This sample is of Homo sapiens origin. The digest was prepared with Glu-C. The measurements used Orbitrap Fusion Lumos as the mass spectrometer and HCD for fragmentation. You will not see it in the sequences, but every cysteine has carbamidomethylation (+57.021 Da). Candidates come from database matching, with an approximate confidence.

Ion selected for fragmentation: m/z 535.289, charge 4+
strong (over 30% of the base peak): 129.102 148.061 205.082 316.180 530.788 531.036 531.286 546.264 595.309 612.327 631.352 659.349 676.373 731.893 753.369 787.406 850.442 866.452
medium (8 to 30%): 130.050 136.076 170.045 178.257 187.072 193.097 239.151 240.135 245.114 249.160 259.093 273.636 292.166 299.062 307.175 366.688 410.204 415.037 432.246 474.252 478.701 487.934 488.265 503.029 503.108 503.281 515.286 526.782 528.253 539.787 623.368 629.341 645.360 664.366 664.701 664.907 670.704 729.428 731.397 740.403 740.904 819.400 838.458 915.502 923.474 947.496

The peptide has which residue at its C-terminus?
E, that is, glutamate.

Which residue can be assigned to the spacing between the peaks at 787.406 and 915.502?
The residue mass of lysine (K) is 128.095, which matches the gap of 128.096.

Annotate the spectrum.
  130.050 y1-H2O+
  136.076 immonium Y
  148.061 y1+
  187.072 y2-H2O+
  205.082 y2+
  273.636 b5++
  292.166 int. KY
  366.688 y6++
  410.204 y7++
  432.246 y4+
  474.252 y8++
  515.286 b13+++
  528.253 b5-H2O+
  530.788 y9++
  531.036 precursor-NH3++++
  531.286 precursor-NH3++++ M+1
  539.787 b9++
  546.264 b5+
  595.309 y5+
  612.327 y10++
  631.352 a6+
  645.360 b16+++
  659.349 b6+
  664.366 b17+++
  664.701 b17+++ M+1
  676.373 y11++
  731.397 y12-H2O++
  731.893 y12-NH3++
  740.403 y12++
  740.904 y12++ M+1
  787.406 b7+
  819.400 y7+
  915.502 b8+
  947.496 y8+

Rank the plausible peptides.
* SSRQSIQKYIKSHYKVGE, probability 99%